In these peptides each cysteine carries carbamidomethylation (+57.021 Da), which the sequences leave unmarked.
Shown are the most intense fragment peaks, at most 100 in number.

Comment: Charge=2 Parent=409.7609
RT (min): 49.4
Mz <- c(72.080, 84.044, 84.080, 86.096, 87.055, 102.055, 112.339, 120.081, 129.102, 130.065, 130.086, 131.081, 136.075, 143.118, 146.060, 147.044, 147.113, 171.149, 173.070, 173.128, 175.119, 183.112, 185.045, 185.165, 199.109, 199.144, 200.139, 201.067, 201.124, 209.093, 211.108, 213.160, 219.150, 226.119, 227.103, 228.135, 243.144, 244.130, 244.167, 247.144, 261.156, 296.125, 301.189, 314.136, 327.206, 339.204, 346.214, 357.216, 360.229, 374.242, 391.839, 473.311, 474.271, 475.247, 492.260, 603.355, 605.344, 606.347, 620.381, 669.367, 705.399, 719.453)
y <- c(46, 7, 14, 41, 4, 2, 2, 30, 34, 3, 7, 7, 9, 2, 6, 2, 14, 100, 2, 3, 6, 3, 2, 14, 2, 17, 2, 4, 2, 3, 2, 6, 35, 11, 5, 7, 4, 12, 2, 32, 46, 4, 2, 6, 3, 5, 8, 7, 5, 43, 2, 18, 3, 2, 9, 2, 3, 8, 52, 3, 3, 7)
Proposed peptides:
  VVFVLNK: 0.99
Error: +1.3 ppm; Share of listed intensity explained: 82%; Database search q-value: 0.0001; Protein's organism: Pisum sativum; Residues the ladder does not order: none
Annotation: 72.080 is immonium V, 84.080 is immonium K-NH3, 86.096 is immonium L/I, 87.055 is immonium N, 120.081 is immonium F, 129.102 is y1-H2O, 130.086 is y1-NH3, 147.113 is y1, 171.149 is a2, 185.165 is internal VL-CO, 199.144 is b2, 200.139 is internal LN-CO, 213.160 is internal VL, 219.150 is internal VF-CO, 228.135 is internal LN, 244.130 is y2-NH3, 247.144 is internal VF, 261.156 is y2, 327.206 is internal VLN, 346.214 is b3, 357.216 is y3-NH3, 360.229 is y6^2, 374.242 is y3, 473.311 is y4, 474.271 is internal FVLN, 603.355 is y5-NH3, 620.381 is y5, 719.453 is y6

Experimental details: Origin (species): Lathyrus oleraceus. Conditions of this sample: material: chloroplast membrane fraction; extract: sucrose gradient membrane fraction, in-gel tryptic digest. For digestion, trypsin was used. Instrument used: Orbitrap Eclipse.